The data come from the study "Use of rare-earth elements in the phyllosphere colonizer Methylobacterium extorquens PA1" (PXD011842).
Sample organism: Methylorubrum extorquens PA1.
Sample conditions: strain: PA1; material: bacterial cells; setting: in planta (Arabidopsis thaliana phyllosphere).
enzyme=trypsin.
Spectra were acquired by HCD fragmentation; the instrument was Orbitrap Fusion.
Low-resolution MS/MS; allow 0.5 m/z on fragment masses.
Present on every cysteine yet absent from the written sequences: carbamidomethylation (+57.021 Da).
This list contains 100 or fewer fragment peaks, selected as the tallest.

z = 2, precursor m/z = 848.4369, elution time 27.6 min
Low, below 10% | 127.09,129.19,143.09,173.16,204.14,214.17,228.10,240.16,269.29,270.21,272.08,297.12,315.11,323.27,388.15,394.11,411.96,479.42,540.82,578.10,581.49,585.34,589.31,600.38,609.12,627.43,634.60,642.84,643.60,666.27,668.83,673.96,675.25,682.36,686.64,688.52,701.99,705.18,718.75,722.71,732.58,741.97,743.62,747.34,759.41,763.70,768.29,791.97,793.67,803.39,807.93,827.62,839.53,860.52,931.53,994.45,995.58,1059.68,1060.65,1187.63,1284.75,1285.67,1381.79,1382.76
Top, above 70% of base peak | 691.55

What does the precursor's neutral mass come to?
Result 1694.859 Da; calc: (m/z − 1.00728) × 2.

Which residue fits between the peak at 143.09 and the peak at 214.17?
The residue mass of alanine (A) is 71.04, which matches the gap of 71.08.

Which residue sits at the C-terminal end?
Lysine (K)

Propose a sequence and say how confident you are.
AAATPPQQATAVSNPSGK (0.99)

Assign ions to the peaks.
129.19: y1-H2O; 143.09: b2; 214.17: b3; 297.12: b4-H2O; 315.11: b4; 388.15: y4; 394.11: b5-H2O; 589.31: y6; 682.36: y14-H2O(2+); 691.55: y14(2+); 741.97: y15(2+); 839.53: parent-H2O(2+); 860.52: y9; 931.53: y10; 1284.75: y13; 1285.67: y13+i; 1381.79: y14; 1382.76: y14+i

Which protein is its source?
Uncharacterized protein (KEC54_01875, A0AAX3WFX1), residues 63 to 80.

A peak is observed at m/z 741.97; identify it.
The ion y15(2+) gives the peak at m/z 741.97; it corresponds to the last 15 residues (TPPQQATAVSNPSGK), charge 2+.

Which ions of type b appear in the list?
b2, b3 and b4.